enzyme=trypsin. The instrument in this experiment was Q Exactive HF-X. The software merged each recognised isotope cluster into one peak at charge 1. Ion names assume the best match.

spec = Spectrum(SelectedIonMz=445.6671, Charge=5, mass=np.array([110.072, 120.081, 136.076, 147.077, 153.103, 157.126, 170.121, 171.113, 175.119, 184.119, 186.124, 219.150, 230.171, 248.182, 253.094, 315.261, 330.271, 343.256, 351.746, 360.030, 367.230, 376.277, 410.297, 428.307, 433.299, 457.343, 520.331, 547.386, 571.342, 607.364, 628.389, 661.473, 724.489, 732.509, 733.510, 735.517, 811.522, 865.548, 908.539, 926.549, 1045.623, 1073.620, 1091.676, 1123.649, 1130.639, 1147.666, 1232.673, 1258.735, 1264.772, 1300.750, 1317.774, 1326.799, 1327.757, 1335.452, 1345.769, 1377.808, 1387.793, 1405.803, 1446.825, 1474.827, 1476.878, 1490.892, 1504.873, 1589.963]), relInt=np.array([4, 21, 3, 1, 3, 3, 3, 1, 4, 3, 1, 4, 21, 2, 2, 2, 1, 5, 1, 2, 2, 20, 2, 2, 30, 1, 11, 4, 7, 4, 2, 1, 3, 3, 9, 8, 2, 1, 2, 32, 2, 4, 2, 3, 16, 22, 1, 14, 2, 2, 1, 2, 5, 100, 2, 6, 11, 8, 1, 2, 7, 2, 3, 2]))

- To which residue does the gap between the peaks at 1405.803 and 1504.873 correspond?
  Gap: 99.070 | Match: valine (V) | Residue mass: 99.068

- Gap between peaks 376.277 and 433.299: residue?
  gap=57.022; residue=glycine (G); residue mass=57.021

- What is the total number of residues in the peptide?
  It has 14 residues.

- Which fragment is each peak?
  376.277: y1 | 433.299: y2 | 520.331: y3 | 607.364: y4 | 1258.735: b7 | 1405.803: b8 | 1504.873: b9 | 1387.793: b8-18 | 1377.808: a8 | 1476.878: a9 | 110.072: immonium H | 120.081: immonium F | 230.171: whole tag

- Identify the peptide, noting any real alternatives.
  HK(+229.16)SDFGK(+229.16)FVLSSGK(+229.16), 99%

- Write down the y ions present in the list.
  y1, y2, y3 and y4.

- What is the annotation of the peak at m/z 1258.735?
  That peak, m/z 1258.735, is b7: the first 7 residues (HKSDFGK), charge 1+.

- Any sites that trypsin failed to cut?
  The count is 2, after K2 and K7.

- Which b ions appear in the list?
  b7, b8 and b9.